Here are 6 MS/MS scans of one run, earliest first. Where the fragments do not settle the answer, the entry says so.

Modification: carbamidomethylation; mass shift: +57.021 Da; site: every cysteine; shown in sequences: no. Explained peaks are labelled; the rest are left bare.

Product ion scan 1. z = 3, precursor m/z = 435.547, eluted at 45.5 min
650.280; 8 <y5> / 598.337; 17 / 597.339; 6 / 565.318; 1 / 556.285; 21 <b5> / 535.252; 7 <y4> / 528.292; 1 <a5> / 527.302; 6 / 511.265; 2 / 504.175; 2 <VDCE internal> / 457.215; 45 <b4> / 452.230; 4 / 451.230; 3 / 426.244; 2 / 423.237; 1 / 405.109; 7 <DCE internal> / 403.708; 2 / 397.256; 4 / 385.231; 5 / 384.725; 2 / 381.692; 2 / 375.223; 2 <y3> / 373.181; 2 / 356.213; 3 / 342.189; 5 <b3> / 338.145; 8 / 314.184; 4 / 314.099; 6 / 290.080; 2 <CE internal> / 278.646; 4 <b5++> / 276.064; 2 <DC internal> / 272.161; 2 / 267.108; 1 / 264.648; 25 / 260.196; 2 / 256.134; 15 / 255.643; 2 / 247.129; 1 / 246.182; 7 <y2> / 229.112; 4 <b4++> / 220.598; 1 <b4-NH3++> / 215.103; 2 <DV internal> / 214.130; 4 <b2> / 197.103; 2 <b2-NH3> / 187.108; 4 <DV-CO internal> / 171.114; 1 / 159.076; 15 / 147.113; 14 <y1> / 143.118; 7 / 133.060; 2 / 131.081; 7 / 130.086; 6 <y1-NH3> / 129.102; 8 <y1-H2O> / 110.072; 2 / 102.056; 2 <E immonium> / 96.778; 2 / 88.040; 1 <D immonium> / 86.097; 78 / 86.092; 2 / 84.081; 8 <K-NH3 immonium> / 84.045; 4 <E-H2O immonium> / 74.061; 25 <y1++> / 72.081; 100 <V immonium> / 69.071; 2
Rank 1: GRQDVVDCEVK
Match probability: 99%
Modified residues: only the fixed ones
Calculated monoisotopic mass: 1303.6190 Da
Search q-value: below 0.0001
Protein's organism: Escherichia coli

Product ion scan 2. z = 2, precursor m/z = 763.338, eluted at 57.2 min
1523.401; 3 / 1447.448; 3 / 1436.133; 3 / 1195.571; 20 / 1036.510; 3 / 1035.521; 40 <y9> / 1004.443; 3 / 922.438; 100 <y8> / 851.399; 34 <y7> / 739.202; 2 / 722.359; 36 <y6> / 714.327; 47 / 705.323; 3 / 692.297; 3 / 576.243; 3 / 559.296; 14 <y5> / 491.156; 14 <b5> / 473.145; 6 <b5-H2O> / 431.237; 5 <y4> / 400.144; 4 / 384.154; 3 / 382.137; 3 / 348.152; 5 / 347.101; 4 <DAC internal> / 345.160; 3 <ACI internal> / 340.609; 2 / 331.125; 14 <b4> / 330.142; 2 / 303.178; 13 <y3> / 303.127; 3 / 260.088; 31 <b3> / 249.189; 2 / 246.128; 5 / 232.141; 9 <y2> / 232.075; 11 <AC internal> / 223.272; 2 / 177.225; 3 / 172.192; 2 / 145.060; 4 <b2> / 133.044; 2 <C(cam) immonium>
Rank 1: SGDACIAEYQQAGR
Match probability: 99%
Modified residues: only the fixed ones
Calculated monoisotopic mass: 1524.6627 Da
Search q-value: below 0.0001
Protein's organism: Escherichia coli

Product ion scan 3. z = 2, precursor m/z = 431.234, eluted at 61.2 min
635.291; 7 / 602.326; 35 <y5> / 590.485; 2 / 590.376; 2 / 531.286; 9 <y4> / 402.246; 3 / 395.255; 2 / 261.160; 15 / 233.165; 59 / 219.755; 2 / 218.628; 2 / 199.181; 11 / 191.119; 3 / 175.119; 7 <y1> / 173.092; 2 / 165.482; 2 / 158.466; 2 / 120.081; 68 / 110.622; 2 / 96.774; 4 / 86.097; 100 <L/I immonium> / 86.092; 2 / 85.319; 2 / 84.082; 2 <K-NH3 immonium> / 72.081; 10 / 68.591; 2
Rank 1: MKANEIR
Match probability: 90%
Modified residues: none
Calculated monoisotopic mass: 860.4538 Da
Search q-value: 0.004
Protein's organism: Bacillus subtilis

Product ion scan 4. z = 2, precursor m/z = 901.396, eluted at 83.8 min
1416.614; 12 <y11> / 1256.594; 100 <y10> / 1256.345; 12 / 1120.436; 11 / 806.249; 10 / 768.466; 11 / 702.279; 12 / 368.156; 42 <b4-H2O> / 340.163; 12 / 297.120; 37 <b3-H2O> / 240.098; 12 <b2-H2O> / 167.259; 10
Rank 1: EQGACPWFNETTYAK
Match probability: 60%
Next best: something unlisted 40%

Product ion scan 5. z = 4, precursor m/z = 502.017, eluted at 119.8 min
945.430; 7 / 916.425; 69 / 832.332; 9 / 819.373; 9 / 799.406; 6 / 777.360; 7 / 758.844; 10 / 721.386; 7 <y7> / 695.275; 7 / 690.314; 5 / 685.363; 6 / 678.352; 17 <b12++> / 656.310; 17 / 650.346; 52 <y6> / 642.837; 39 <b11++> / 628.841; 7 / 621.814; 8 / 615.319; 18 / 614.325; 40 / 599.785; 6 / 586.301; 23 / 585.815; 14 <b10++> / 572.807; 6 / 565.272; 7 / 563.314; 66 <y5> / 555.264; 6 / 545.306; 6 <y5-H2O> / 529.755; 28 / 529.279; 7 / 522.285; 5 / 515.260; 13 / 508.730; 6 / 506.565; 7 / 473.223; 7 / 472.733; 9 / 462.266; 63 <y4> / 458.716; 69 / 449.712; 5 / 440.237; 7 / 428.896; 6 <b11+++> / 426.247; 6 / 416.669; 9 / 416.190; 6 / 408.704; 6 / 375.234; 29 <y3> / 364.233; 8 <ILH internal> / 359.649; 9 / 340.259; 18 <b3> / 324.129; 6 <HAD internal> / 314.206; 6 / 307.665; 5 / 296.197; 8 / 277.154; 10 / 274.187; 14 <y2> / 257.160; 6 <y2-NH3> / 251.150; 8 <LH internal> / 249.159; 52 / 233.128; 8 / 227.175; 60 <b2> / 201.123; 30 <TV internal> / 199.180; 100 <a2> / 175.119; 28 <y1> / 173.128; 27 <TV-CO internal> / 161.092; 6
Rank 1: ILILHADHEQNASTSTVR
Match probability: 99%
Modified residues: none
Calculated monoisotopic mass: 2004.0389 Da
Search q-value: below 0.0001
Protein's organism: Escherichia coli
Likely also present: YLSLLPYTDRHQ/3 at m/z 502.60, with 277.154 -> b2, 440.237 -> y3, 555.264 -> y4, 656.310 -> y5, 819.373 -> y6, 916.425 -> y7

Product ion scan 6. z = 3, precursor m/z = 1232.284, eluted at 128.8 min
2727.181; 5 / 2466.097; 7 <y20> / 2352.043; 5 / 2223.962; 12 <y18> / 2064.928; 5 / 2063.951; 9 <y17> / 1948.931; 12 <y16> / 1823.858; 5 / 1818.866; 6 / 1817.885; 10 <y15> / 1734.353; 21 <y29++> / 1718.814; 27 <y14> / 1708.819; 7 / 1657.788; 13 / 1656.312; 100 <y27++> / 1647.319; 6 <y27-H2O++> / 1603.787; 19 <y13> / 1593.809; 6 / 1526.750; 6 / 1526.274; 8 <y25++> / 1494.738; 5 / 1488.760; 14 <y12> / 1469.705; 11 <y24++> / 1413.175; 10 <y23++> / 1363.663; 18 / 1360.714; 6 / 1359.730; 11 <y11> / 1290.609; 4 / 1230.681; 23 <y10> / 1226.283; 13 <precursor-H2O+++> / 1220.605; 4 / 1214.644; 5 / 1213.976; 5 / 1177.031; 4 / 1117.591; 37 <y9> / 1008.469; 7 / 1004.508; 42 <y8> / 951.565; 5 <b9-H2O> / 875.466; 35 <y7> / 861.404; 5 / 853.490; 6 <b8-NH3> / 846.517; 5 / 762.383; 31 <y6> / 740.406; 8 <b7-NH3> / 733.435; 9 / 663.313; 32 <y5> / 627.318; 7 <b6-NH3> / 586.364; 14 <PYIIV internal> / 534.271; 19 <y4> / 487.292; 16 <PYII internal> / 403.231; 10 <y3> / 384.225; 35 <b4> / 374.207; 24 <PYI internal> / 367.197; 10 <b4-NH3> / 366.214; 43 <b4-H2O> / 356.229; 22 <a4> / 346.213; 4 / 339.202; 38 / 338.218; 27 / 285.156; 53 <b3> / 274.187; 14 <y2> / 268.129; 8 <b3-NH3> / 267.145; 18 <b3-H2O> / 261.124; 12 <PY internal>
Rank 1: QVGVPYIIVFLNKCDMVDDEELLELVEMEVR
Match probability: 99%
Modified residues: only the fixed ones
Calculated monoisotopic mass: 3693.8344 Da
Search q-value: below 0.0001

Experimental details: Organisms in this study: Escherichia coli and Bacillus subtilis subsp. subtilis 6051-HGW. Sample conditions: strain: K12; material: cells; medium: M9 minimal medium with glucose; treatment: glucose-2-13C labeling; dose: 0% 13C2 glucose (natural abundance). Proteins were cut into peptides with trypsin. Note that the data were acquired on Q Exactive Plus with HCD fragmentation.